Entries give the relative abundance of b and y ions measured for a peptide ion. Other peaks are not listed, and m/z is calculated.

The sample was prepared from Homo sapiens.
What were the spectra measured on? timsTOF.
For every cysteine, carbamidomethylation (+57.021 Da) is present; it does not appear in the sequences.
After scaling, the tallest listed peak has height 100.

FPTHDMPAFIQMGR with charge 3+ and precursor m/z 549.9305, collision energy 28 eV
363.181/86 [y3]
376.200/83 [y6++]
491.239/57 [y4]
598.262/75 [b5]
729.302/48 [b6]
751.392/100 [y6]
897.392/51 [b8]
1044.461/63 [b9]

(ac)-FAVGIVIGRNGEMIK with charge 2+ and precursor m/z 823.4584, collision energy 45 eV
260.197/18 [y2]
360.192/10 [b3]
417.213/100 [b4]
530.297/39 [b5]
955.572/24 [b9]
1116.619/8 [y10]
1229.703/10 [y11]
1386.720/5 [b13]

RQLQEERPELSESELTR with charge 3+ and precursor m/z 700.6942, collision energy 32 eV
583.799/100 [b9++]
655.352/49 [b5]
723.365/95 [y12++]
748.379/65 [b12++]
784.395/50 [b6]
934.484/46 [y8]
972.487/60 [y16++]
1166.591/71 [b9]

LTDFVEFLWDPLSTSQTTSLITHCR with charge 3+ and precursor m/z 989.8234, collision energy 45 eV
573.256/100 [y4]
705.345/65 [b6]
851.433/72 [y15++]
852.414/42 [b7]
908.947/64 [y16++]
1001.986/100 [y17++]
1058.528/74 [y18++]
1196.584/88 [y20++]
1303.642/39 [y11]

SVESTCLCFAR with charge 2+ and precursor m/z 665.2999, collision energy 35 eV
246.156/68 [y2]
316.150/66 [b3]
393.224/100 [y3]
403.182/30 [b4]
553.255/53 [y4]
666.339/72 [y5]
777.345/7 [b7]
826.370/42 [y6]
927.418/36 [y7]
1014.450/73 [y8]
1143.492/52 [y9]

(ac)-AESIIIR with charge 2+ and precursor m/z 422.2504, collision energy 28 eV
288.203/66 [y2]
401.287/94 [y3]
514.371/100 [y4]
601.403/97 [y5]
730.446/27 [y6]

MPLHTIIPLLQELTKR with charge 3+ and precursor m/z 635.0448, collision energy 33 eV
342.185/49 [b3]
347.191/67 [b6++]
403.733/62 [b7++]
404.262/32 [y3]
479.243/59 [b4]
517.346/41 [y4]
549.338/45 [y9++]
580.291/44 [b5]
605.880/39 [y10++]
629.373/59 [b11++]
646.388/44 [y5]
693.375/65 [b6]
774.447/25 [y6]
781.475/53 [y13++]
806.459/22 [b7]
887.531/100 [y7]
1016.596/64 [b9]
1097.668/23 [y9]

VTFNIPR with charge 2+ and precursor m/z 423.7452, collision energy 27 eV
272.172/25 [y2]
385.256/32 [y3]
499.299/46 [y4]
646.367/87 [y5]
747.415/100 [y6]

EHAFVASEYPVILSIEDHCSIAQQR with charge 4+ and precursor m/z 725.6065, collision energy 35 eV
431.236/36 [y3]
485.214/19 [b4]
500.243/60 [y8++]
502.273/23 [y4]
517.733/7 [b9++]
566.259/41 [b10++]
584.283/35 [b5]
615.357/37 [y5]
615.793/81 [b11++]
622.278/25 [y10++]
655.320/22 [b6]
678.820/36 [y11++]
702.389/39 [y6]
722.336/69 [y12++]
742.352/25 [b7]
778.878/58 [y13++]
835.420/61 [y14++]
862.420/28 [y7]
871.394/66 [b8]
884.954/49 [y15++]
933.481/58 [y16++]
999.479/31 [y8]
1019.499/19 [b18++]
1034.458/100 [b9]
1114.506/29 [y9]
1123.050/31 [y19++]
1199.573/41 [b21++]
1243.548/43 [y10]